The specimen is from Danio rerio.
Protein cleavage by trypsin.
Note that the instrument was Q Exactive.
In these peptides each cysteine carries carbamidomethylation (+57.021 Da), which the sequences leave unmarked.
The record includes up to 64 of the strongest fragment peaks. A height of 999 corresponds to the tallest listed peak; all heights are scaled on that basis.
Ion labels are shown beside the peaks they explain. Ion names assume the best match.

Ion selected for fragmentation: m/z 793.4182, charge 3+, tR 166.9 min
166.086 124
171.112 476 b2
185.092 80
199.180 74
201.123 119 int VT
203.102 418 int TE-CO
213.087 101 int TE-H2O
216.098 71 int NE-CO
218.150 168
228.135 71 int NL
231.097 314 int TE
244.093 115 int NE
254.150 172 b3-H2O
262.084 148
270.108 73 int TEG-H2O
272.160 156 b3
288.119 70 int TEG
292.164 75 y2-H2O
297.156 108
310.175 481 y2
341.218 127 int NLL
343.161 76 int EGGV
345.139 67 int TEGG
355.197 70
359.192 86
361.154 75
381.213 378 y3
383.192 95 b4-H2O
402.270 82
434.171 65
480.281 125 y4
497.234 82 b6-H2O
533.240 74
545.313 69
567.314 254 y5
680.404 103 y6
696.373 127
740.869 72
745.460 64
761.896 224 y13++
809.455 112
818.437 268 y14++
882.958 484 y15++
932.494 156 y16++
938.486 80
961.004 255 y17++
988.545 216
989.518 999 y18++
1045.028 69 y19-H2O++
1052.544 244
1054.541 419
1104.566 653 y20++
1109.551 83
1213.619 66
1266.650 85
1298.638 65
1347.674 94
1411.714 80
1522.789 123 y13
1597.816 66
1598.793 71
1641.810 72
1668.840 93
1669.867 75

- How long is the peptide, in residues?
  The peptide is 22 residues long.

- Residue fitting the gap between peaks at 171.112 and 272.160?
  Between the peaks lies a gap of 101.048, matching threonine (T), for which the residue mass is 101.048.

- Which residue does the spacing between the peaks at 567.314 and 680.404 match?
  Taking the difference yields 113.090, in agreement with leucine or isoleucine (L/I), residue mass 113.084.

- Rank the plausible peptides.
  AVTEGGVELSNEERNLLSVAYK (fairly confident)

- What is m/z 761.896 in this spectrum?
  Identity of m/z 761.896: y13++ - the last 13 residues (SNEERNLLSVAYK), charge 2+.

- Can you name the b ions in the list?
  b2 and b3.

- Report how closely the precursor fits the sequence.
  A theoretical m/z of 793.4114 puts the error at +8.5 ppm.

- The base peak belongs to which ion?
  The peak at m/z 989.518 is assigned to y18++, which represents the last 18 residues (GGVELSNEERNLLSVAYK), charge 2+.